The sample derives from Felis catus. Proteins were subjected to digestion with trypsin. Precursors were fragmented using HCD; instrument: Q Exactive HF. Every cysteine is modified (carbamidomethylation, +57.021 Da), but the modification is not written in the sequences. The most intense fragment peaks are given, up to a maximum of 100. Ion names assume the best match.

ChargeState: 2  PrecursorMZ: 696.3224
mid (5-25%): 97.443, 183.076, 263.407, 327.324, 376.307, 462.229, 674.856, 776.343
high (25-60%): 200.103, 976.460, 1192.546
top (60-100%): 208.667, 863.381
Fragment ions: 183.08 is b2-NH3, 200.10 is b2, 462.23 is y4, 776.34 is y8, 863.38 is y9, 976.46 is y10, 1192.55 is y12
Putative IDs: {"AQSELSGAADEASR": "very likely, 90%"}
Modifications: none; Monoisotopic mass: 1390.6325 Da; Precursor mass error: -1.6 ppm; Share of listed intensity explained: 58%; Bonds covered: 5 of 13; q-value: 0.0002; Taxon: Felis catus; Neutral mass: 1390.630 Da; Residues whose order the peaks leave open: A1-Q2, S3-E4, G7-D10, E11-R14